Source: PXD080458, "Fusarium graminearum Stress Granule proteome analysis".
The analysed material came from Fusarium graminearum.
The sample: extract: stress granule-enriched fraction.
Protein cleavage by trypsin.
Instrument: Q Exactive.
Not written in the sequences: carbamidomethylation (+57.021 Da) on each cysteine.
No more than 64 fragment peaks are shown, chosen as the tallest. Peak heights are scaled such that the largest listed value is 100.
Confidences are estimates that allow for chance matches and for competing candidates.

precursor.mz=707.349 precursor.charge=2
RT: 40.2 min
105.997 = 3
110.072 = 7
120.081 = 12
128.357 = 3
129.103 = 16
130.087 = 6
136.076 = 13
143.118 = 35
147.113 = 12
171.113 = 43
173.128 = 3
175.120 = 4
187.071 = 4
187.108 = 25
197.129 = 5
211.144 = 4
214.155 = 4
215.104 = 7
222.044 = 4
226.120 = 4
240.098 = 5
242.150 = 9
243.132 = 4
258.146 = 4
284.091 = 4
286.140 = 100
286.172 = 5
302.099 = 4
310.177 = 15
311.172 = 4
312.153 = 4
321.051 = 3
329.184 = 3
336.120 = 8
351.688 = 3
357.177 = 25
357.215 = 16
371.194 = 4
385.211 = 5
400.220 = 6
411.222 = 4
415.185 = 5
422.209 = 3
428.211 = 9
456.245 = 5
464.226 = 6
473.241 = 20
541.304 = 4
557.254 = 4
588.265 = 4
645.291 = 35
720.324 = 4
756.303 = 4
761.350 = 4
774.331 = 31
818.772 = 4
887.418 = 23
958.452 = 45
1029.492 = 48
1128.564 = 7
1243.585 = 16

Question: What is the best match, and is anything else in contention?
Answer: VADVAALEGDYYK (prob. 99%)

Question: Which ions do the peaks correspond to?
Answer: y1-H2O at 129.103; y1-NH3 at 130.087; Y immonium at 136.076; a2 at 143.118; y1 at 147.113; b2 at 171.113; int(AD) at 187.071; int(DV-CO) at 187.108; int(DV) at 215.104; int(VAA) at 242.150; int(LE) at 243.132; a3 at 258.146; int(EGD-H2O) at 284.091; b3 at 286.140; int(EGD) at 302.099; y2 at 310.177; int(GDY) at 336.120; int(ADVA) at 357.177; a4 at 357.215; int(ALEG) at 371.194; b4 at 385.211; int(LEGD) at 415.185; b5 at 456.245; y3 at 473.241; y4 at 588.265; y5 at 645.291; y6 at 774.331; y7 at 887.418; y8 at 958.452; y9 at 1029.492; y10 at 1128.564; y11 at 1243.585

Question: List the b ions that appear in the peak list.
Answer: b2, b3, b4 and b5.

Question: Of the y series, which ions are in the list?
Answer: y1, y2, y3, y4, y5, y6, y7, y8, y9, y10 and y11.

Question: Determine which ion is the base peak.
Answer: mz=286.140; ion=b3; description=the first 3 residues (VAD), charge 1+